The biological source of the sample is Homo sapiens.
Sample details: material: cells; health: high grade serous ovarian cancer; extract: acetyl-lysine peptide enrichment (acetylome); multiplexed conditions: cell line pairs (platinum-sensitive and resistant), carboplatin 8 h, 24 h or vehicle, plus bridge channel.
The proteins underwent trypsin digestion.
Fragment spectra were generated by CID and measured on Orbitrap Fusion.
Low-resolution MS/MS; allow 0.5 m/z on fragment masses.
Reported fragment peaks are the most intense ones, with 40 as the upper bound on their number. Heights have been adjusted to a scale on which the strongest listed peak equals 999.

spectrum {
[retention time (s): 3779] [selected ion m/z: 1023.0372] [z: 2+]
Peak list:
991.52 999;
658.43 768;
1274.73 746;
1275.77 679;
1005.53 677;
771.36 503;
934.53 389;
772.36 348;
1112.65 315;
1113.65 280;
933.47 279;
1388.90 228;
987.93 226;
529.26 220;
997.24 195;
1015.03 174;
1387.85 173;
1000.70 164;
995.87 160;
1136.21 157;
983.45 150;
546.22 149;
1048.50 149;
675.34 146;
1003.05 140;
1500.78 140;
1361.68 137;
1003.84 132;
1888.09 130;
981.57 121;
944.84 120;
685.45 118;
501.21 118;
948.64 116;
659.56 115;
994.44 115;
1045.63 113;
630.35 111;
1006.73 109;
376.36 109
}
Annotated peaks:
376.36  y1
546.22  y2
675.34  y3
933.47  y5
1048.50  y6
1274.73  y8
1387.85  y9
529.26  b3
658.43  b4
771.36  b5
1112.65  b8
685.45  y9-H2O^2
501.21  a3
630.35  a4
659.56  b4 13C
1113.65  b8 13C
1275.77  y8 13C
Ranked matches: {"(tmt)-EGLELPEDEEEK(ac)K(tmt)": "99%"}
Modified residues: a TMT 6/10/11-plex tag on the N-terminus, acetylation on K12 and a TMT 6/10/11-plex tag on K13
Theoretical neutral mass: 2044.0618 Da
Matched intensity: 49%
Cleavages seen: 8 of 12
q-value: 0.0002
Precursor neutral mass: 2044.060 Da
Residues the ladder does not order: E1-L3, P6-E7